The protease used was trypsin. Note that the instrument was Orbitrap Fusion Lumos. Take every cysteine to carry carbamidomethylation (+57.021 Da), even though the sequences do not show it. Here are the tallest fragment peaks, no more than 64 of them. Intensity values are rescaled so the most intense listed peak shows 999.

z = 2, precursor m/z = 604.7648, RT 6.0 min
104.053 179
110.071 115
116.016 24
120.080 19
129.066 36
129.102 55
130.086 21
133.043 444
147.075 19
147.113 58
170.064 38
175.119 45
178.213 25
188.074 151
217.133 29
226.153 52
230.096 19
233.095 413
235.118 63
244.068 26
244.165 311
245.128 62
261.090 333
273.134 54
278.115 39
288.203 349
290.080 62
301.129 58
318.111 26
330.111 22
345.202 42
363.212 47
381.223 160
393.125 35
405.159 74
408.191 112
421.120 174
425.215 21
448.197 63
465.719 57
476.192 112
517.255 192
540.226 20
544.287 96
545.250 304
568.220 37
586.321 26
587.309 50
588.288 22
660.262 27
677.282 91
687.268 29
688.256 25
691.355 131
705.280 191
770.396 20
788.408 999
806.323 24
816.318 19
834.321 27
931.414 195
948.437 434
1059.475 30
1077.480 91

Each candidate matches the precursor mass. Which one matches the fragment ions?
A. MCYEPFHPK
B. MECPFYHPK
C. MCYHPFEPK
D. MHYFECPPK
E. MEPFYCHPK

Result: B, MECPFYHPK. The counts of b and y ions that match are 4 for A, 10 for B, 3 for C, 3 for D and 6 for E.

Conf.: 0.99
Matched peaks: imm(M) = 104.053; imm(H) = 110.071; imm(F) = 120.080; y1-H2O = 129.102; y1-NH3 = 130.086; imm(C(cam)) = 133.043; y1 = 147.113; int(PF-CO) = 217.133; y2-H2O = 226.153; a2 = 233.095; int(HP) = 235.118; y2 = 244.165; int(PF) = 245.128; b2 = 261.090; int(YH-CO) = 273.134; int(EC) = 290.080; int(YH) = 301.129; y3-H2O = 363.212; y3 = 381.223; a3 = 393.125; int(CPF) = 405.159; int(PFY) = 408.191; b3 = 421.120; int(FYH) = 448.197; y4 = 544.287; int(PFYH) = 545.250; int(CPFY) = 568.220; y5 = 691.355; y6 = 788.408; y7-NH3 = 931.414; y7 = 948.437; y8-H2O = 1059.475; y8 = 1077.480